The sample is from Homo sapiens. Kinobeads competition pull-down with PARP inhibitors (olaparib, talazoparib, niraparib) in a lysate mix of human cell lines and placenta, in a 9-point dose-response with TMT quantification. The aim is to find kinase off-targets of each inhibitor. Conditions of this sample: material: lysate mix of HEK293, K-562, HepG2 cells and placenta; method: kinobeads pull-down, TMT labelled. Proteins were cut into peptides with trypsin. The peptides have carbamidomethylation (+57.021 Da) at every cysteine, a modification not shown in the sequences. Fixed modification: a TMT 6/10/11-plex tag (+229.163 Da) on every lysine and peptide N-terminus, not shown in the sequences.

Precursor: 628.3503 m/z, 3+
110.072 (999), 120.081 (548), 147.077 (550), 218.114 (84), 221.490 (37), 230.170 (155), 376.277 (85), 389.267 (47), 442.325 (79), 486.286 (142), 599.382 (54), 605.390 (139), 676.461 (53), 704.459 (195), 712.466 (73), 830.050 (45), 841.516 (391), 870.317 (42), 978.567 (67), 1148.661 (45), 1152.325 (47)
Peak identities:
  110.07 imm. H
  147.08 y1
  120.08 imm. F
  841.52 b5
  704.46 b4
  230.17 cleaved tag
  605.39 b3
  218.11 y2
  442.33 b2
  978.57 b6
  676.46 a4
Peptide: LVYVHHLLGEGAFAQ
Reliability: near certain
Mods: only the fixed ones
Molecular formula: C86[13C]4H136N21[15N]O22
Precursor mass error: -0.7 ppm
Source protein: Mitotic checkpoint serine/threonine-protein kinase BUB1 (BUB1, O43683)
Observed mass: 1882.029 Da
Termini: one end was not made by the enzyme